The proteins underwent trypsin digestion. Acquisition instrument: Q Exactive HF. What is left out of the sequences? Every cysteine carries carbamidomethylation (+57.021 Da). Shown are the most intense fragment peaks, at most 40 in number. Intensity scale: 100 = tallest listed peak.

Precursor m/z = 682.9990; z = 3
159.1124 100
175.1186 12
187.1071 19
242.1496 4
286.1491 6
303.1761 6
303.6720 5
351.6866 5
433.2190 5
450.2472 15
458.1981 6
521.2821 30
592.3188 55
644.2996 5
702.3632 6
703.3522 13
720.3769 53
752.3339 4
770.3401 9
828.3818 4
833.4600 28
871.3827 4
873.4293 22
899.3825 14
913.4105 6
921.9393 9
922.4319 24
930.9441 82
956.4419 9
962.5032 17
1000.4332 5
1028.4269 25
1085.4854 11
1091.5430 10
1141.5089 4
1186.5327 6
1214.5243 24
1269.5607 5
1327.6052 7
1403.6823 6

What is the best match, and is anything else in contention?
SVN[Deamidated]GREPSQEELQAAFQR
Reliability: secure

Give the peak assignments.
159.1124 is a2, 930.9441 is y16 2+, 592.3188 is y5, 720.3769 is y6, 521.2821 is y4, 833.4600 is y7, 1214.5243 is b11, 922.4319 is y16-NH3 2+, 873.4293 is y15 2+, 187.1071 is b2, 962.5032 is y8, 450.2472 is y3, 703.3522 is y6-NH3, 175.1186 is y1, 1085.4854 is b10, 1091.5430 is y9, 921.9393 is y16-H2O 2+, 956.4419 is b9, 1327.6052 is b12, 1186.5327 is a11, 286.1491 is y2-NH3, 303.1761 is y2, 1403.6823 is y12, 458.1981 is int. N[Deamidated]GRE, 644.2996 is b6, 433.2190 is y3-NH3, 828.3818 is b8, 242.1496 is int. LQ

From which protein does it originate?
Uncharacterized protein (SMU_1644c, Q8DSW4), residues 12 to 29.

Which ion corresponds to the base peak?
The peak at m/z 159.1124 is the ion a2, which here means the first 2 residues (SV), charge 1+, minus CO.

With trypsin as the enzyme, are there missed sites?
1; cleavage was missed after R5.